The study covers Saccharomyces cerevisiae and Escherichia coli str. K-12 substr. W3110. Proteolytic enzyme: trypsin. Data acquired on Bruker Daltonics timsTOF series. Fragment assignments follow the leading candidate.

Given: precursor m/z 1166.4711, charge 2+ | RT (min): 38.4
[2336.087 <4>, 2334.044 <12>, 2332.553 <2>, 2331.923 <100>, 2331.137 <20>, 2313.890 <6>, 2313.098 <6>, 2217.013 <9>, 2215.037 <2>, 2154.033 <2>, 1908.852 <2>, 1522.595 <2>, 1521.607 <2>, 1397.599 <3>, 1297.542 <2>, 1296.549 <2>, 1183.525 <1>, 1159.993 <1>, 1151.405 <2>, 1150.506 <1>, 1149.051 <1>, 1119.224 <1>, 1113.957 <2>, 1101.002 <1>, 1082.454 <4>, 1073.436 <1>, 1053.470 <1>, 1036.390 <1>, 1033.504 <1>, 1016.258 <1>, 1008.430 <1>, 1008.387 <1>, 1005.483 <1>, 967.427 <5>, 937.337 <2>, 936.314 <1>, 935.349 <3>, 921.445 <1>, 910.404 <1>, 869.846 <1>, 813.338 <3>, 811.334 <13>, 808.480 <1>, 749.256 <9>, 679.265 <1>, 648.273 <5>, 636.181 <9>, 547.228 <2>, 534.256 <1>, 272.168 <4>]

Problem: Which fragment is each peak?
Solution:
272.168  y2
547.228  y4
648.273  y5
811.334  y6
910.404  y7
967.427  y8
1082.454  y9
1296.549  y11
1397.599  y12
1073.436  y17 2+
636.181  b5
749.256  b6
935.349  b7
1036.390  b8
1151.405  b9
1521.607  b13
1008.387  a8
2331.923  p
1297.542  y11 13C

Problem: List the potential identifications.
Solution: ADC(cam)C(cam)EIWTDVDGVYTC(cam)DPR (confidence 0.99)

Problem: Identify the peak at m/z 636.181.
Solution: The peak at m/z 636.181 comes from b5, that is, the first 5 residues (ADCCE), charge 1+.

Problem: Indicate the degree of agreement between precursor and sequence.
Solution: Theoretical m/z 1166.4694; mass error +1.5 ppm.

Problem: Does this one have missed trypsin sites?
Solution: There are none.